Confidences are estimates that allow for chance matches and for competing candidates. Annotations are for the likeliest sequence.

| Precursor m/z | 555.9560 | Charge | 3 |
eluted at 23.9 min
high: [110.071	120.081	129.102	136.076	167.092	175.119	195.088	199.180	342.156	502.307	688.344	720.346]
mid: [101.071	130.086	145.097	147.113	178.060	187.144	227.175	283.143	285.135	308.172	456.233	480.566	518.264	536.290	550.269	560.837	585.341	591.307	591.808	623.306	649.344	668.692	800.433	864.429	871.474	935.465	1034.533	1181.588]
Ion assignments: 147.113 y1 +K, 502.307 y4 +AQR, 649.344 y5 +M[Oxidation], 864.429 y7 +SQ, 935.465 y8 +A, 623.306 y10²⁺ +FY, 720.346 y12²⁺ +GH, 480.566 y12³⁺, 227.175 b2 +II, 129.102 y1-H2O, 130.086 y1-NH3, 585.341 y5-CH4SO, 800.433 y7-CH4SO, 871.474 y8-CH4SO, 1034.533 y9-CH4SO, 591.307 y10-CH4SO²⁺, 688.344 y12-CH4SO²⁺, 199.180 a2, 550.269 parent-NH3³⁺, 308.172 internal IGH, 342.156 internal GHF, 101.071 imm Q, 110.071 imm H, 120.081 imm F, 136.076 imm Y, 591.808 y10-CH4SO²⁺+i
Interpretation: IIGHFYASQM[Oxidation]AQRK (near certain, 99%)
Modified residues: oxidation on M10
Molecular formula: C74H116N22O20S
Monoisotopic mass: 1664.8457 Da
Mass error: +0.3 ppm
Share of listed intensity explained: 68%
Cleavages seen: 7 of 13
Protein match: Insulin-like growth factor 2 mRNA-binding protein 1 (IGF2BP1, Q9NZI8)
Species: Homo sapiens
Residues whose order the peaks leave open: G3-H4, F5-Y6, S8-Q9, A11-R13

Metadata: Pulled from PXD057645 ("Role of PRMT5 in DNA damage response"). The sample was prepared from Homo sapiens. Peptides were produced with trypsin as the protease. Setup: Orbitrap Exploris 240, HCD.